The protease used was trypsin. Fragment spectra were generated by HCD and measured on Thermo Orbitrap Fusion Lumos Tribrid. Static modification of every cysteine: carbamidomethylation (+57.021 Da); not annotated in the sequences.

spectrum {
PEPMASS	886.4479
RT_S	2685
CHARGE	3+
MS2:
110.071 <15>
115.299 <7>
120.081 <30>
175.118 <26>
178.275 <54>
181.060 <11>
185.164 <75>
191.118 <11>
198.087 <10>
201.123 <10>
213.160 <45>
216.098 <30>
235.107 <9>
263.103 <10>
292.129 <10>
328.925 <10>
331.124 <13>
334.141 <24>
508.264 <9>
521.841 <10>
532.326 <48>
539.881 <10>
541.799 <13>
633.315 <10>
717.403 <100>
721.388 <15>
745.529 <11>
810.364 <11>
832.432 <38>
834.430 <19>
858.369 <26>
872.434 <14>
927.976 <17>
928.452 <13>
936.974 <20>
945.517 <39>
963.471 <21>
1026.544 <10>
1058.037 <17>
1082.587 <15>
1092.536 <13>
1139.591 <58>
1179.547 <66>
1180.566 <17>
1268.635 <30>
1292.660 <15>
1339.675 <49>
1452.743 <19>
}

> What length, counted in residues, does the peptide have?
25 residues.

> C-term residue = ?
R (arginine).

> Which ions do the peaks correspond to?
y1 (175.118), y4 (532.326), y6 (717.403), y7 (832.432), y8 (945.517), y9 (1082.587), y9 2+ (541.799), y10 (1139.591), y11 (1268.635), y12 (1339.675), y13 (1452.743), y16 2+ (872.434), y20 2+ (1058.037), b2 (213.160), y17-NH3 2+ (927.976), a2 (185.164), internal SQ-H2O (198.087), internal LS (201.123), internal SQ (216.098), internal SGF (292.129), internal SQD (331.124), imm. H (110.071), imm. F (120.081)

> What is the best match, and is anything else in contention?
1) VLSQDGSVQSGFLAEGHLDGQPFLR [firm]

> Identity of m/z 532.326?
m/z: 532.326 | Ion: y4 | Description: the last 4 residues (PFLR), charge 1+

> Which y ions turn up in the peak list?
y1, y4, y6, y7, y8, y9, y10, y11, y12, y13, y16 and y20.

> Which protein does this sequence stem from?
MHC class I polypeptide-related sequence B (MICB, Q29980), residues 34 to 58.

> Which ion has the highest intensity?
m/z 717.403 represents y6, namely the last 6 residues (GQPFLR), charge 1+.